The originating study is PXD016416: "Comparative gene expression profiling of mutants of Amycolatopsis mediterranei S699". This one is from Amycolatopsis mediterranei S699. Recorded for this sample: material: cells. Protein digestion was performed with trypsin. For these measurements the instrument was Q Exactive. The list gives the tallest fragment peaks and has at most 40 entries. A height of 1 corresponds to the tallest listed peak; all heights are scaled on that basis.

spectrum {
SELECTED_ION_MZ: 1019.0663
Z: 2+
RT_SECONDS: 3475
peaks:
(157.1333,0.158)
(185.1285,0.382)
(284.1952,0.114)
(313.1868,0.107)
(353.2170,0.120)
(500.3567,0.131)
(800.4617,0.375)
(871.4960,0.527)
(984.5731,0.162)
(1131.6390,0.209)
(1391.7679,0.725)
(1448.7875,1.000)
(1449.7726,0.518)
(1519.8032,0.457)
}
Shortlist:
* ALVSFAGPYFLAGQDLLVR, probability 99%
Monoisotopic mass: 2036.1095 Da
Error: +4.2 ppm
Matched intensity: 87%
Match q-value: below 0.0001
Protein's organism: Amycolatopsis mediterranei
Residues whose order the peaks leave open: A1-L2, S4-F5, P8-Y9, G13-D15, L16-R19
Ions assigned:
157.1333	a2
185.1285	b2
284.1952	b3
353.2170	b4-H2O
500.3567	y4
800.4617	y7
871.4960	y8
984.5731	y9
1131.6390	y10
1391.7679	y12
1448.7875	y13
1519.8032	y14